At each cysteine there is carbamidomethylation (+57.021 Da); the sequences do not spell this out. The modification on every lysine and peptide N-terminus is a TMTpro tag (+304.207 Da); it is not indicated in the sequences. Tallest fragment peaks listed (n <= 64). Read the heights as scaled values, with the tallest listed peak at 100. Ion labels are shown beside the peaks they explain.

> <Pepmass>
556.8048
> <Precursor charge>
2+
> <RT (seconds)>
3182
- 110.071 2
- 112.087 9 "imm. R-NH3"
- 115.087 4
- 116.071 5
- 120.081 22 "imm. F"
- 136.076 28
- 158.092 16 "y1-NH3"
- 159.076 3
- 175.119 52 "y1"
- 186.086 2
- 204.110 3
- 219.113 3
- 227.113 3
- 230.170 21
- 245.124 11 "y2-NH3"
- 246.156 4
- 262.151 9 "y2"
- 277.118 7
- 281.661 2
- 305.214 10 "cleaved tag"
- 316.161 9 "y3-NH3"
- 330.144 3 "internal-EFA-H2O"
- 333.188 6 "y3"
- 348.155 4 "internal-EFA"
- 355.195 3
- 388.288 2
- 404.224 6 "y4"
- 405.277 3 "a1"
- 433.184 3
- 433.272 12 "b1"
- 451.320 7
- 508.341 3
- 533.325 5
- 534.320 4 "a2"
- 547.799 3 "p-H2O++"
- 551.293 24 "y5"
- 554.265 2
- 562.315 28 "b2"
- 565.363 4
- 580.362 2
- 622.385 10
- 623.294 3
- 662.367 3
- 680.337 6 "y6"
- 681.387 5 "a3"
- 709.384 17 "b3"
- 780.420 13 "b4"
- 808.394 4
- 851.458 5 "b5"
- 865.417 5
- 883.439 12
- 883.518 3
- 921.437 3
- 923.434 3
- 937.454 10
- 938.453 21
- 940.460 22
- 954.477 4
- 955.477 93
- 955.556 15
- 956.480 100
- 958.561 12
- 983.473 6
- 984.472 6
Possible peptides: {"QEFAASR": "confident"}
Modified residues: only the fixed ones
Theoretical neutral mass: 1111.5947 Da
Intensity explained: 38%
Bond coverage: 6 of 6
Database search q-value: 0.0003
Residues whose order the peaks leave open: none

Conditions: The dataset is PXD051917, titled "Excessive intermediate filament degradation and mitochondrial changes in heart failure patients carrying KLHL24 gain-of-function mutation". The sample is from Homo sapiens. Digestion: trypsin. The measurements used Orbitrap Exploris 480 as the mass spectrometer and HCD for fragmentation.